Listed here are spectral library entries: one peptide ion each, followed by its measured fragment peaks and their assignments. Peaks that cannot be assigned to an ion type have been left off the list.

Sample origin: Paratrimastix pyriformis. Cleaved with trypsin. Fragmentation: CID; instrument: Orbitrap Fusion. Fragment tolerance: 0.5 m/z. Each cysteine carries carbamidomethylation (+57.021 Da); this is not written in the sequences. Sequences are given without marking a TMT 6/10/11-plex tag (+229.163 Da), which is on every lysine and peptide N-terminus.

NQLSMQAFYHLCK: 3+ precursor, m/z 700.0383
344.30 <3> b1
376.30 <13> y1
377.29 <3> y1 M+1
393.82 <44> y4 2+
466.45 <8> b6 2+
472.26 <6> b2
473.38 <2> b2 M+1
475.51 <15> y5 2+
501.99 <55> b7 2+
536.35 <100> y2
537.36 <21> y2 M+1
548.78 <6> y6 2+
584.35 <5> y7 2+
585.28 <14> b3
586.37 <4> b3 M+1
649.40 <75> y3
650.51 <25> y3 M+1
654.36 <9> b4-H2O
656.96 <2> b9 2+
672.36 <17> b4
673.41 <6> b4 M+1
725.64 <60> b10 2+
782.25 <41> b11 2+
786.40 <45> y4
803.44 <7> b5
804.47 <3> b5 M+1
862.41 <14> b12 2+
931.49 <9> b6
949.54 <15> y5
950.55 <11> y5 M+1
1002.60 <20> b7
1003.69 <15> b7 M+1
1096.67 <4> y6
1149.78 <19> b8
1167.70 <2> y7
1312.78 <23> b9
Match confidence: very high

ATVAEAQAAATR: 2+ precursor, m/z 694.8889
273.29 <8> a1
301.25 <14> b1
374.22 <4> a2
402.28 <17> b2
418.40 <4> y4
472.28 <3> y5-NH3
473.37 <8> a3
483.24 <4> b3-H2O
489.40 <3> y5
501.30 <19> b3
544.32 <3> a4
572.32 <21> b4
617.40 <3> y6
673.49 <100> a5
685.80 <48> parent-H2O 2+
688.33 <23> y7
689.37 <3> y7 M+1
701.24 <15> b5
817.43 <14> y8
888.54 <32> y9
900.59 <8> b7
971.60 <12> b8
987.70 <15> y10
1042.76 <10> b9
1088.71 <35> y11
1113.67 <8> b10
1196.70 <3> b11-H2O
1214.64 <5> b11
Match confidence: very high